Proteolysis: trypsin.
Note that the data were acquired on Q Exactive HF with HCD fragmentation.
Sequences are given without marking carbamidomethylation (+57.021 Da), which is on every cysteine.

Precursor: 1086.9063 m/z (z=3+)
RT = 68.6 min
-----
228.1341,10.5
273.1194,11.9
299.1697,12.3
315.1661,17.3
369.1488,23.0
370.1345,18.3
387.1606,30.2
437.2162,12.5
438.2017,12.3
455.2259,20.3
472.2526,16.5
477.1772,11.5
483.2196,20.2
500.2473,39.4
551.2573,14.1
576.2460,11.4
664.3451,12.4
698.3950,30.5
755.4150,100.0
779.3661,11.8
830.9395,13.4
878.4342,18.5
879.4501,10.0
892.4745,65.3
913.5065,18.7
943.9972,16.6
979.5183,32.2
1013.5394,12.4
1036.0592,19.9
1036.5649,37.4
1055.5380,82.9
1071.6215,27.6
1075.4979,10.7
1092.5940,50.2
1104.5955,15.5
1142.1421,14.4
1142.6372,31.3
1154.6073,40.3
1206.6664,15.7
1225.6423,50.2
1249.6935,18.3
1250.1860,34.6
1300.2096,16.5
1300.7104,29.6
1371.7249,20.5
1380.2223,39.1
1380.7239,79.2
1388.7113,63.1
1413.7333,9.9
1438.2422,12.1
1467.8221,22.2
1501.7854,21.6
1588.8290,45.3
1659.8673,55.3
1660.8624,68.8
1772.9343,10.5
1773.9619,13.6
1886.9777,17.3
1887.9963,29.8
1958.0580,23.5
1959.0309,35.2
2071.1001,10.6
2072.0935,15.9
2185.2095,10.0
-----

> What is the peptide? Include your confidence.
ANSNICTSQVLLANIASLYAVYHGPQGLQR - 0.90

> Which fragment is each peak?
ion	m/z
y6	698.3950
y7	755.4150
y8	892.4745
y9	1055.5380
y10	1154.6073
y11	1225.6423
y12	1388.7113
y13	1501.7854
y14	1588.8290
y15	1659.8673
y16	1772.9343
y17	1886.9777
y17 2+	943.9972
y18	1958.0580
y18 2+	979.5183
y19	2071.1001
y19 2+	1036.0592
y20 2+	1092.5940
y21 2+	1142.1421
y23 2+	1249.6935
y24 2+	1300.2096
y25 2+	1380.2223
b3	273.1194
b4	387.1606
b5	500.2473
b10	1075.4979
y25-NH3 2+	1371.7249
b4-H2O	369.1488
b4-NH3	370.1345
b5-NH3	483.2196
a5	472.2526
int NI	228.1341
int LAN	299.1697
int SNI	315.1661
int CTSQ	477.1772
y19 2+ isotope	1036.5649
y21 2+ isotope	1142.6372
y23 2+ isotope	1250.1860
y24 2+ isotope	1300.7104
y25 2+ isotope	1380.7239
y15 isotope	1660.8624
y17 isotope	1887.9963
y19 isotope	2072.0935